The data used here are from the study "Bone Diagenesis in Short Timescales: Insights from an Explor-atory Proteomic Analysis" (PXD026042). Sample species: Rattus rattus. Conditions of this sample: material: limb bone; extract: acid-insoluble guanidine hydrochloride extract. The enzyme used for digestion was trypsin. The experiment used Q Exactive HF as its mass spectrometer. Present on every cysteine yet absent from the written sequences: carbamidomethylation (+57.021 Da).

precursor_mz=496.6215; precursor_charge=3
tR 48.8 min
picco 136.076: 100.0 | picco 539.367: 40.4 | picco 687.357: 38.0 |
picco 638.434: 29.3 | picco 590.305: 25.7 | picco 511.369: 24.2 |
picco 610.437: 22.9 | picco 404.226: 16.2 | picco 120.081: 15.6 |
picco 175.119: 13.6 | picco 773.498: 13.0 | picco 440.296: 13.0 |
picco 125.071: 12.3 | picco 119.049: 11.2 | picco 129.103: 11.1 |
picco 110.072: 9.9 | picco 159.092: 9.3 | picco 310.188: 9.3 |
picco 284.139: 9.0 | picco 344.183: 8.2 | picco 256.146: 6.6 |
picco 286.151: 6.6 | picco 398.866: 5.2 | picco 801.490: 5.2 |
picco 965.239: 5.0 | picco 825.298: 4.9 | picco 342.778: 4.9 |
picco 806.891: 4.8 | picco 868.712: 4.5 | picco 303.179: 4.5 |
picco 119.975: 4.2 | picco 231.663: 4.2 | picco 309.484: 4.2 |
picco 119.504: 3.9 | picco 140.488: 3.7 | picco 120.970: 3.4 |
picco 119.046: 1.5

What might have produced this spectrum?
{"GRLLVVYPWTQR": 0.99}

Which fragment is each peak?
{"imm. Y": 136.076, "imm. W": 159.092, "y1": 175.119, "internal PW-28": 256.146, "internal PW": 284.139, "y2-17": 286.151, "y2": 303.179, "b3-17": 310.188, "y5^2+": 344.183, "y3": 404.226, "b4": 440.296, "a5": 511.369, "b5": 539.367, "y4": 590.305, "a6": 610.437, "b6": 638.434, "y5": 687.357}

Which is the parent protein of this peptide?
Hemoglobin subunit beta-2 (P11517, Rattus norvegicus), residues 30 to 41; number of other genes with the same peptide: 6.

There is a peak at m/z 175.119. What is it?
It is y1 at m/z 175.119: the last residue (R), charge 1+.